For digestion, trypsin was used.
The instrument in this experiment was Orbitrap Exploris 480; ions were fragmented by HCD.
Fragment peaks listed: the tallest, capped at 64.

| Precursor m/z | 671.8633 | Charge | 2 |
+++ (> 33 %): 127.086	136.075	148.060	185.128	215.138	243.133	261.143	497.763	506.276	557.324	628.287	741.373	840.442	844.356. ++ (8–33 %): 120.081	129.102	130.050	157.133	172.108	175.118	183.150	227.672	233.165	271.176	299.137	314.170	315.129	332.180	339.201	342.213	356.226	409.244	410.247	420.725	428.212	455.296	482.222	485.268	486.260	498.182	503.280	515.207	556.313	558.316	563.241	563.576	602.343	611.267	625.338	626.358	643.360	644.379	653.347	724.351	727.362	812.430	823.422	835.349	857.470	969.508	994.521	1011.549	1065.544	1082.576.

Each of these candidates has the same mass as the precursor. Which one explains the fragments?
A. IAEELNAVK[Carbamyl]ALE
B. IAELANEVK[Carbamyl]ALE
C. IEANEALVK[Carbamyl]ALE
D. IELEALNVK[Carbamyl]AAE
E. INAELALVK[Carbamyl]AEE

Choice C (IEANEALVK[Carbamyl]ALE). Count of matched b and y ions: 12 for A, 12 for B, 14 for C, 3 for D and 2 for E.

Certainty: 0.90
Assignments:
y1-H2O 130.050
y1 148.060
int(AL-CO) 157.133
int(AL) 185.128
a2 215.138
b2 243.133
y2 261.143
int(VK[Carbamyl]) 271.176
b3 314.170
int(EAN) 315.129
y3 332.180
int(VK[Carbamyl]A) 342.213
int(K[Carbamyl]AL) 356.226
b4 428.212
int(ALVK[Carbamyl]) 455.296
y4-H2O 485.268
b9-NH3++ 497.763
y4 503.280
b9++ 506.276
y5 602.343
b6-NH3 611.267
b6 628.287
b7-NH3 724.351
b7 741.373
b8-NH3 823.422
b8 840.442
b9-NH3 994.521
b9 1011.549
b10-NH3 1065.544
b10 1082.576